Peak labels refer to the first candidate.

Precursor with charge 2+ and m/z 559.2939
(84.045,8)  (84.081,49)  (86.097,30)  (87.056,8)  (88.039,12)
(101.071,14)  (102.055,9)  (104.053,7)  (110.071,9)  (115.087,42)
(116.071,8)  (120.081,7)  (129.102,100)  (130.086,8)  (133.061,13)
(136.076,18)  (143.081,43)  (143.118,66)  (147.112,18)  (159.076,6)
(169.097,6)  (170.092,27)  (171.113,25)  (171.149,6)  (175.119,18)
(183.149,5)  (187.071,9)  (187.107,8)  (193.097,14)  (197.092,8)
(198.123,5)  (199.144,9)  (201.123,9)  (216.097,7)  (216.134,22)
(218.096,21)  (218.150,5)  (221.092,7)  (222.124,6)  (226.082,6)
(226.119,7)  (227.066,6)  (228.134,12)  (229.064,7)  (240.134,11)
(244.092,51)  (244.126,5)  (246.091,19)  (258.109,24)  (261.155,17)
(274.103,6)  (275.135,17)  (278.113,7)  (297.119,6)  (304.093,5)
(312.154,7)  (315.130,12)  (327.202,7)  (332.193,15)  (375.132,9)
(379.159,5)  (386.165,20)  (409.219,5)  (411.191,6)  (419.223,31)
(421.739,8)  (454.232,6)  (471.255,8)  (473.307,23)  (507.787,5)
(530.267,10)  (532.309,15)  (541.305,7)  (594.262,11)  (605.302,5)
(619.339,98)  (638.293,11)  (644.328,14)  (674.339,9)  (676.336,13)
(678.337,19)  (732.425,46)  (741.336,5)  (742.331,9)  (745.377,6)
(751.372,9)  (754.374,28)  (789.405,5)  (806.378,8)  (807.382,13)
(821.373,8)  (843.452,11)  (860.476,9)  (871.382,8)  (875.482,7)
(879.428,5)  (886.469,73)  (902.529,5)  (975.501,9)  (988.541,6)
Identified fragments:
Imm-Q-17: 84.045
Imm-K-17: 84.081
Imm-L/I: 86.097
Imm-N: 87.056
Imm-D: 88.039
Imm-Q: 101.071
a2: 115.087
y1-18: 129.102
y1-17: 130.086
b2: 143.081
y1: 147.112
y2-17: 244.126
b3: 258.109
y2: 261.155
int ADQ: 315.130
y3: 332.193
b4: 386.165
y4: 419.223
y8-18^2: 421.739
y5: 532.309
y6: 619.339
y7: 732.425
y8-17: 843.452
y8: 860.476
y9: 975.501
Peptide matches:
* AADQISLSANK - very high
Mods: none; Calculated monoisotopic mass: 1116.5775 Da; Matched intensity: 42%; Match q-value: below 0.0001; Precursor neutral mass: 1116.573 Da; Residues the ladder does not order: none

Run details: The sample analysed here came from Maribacter sp. MAR_2009_72. Sample details: strain: MAR_2009_72 (DSM 29384); material: cells; medium: HaHa_100V with 0.3 g/L casamino acids; treatment: galactose; dose: 2 g/L; time: harvest at OD600 0.25. The digesting enzyme was trypsin. Instrument used: Q Exactive HF. Fragmentation used: HCD.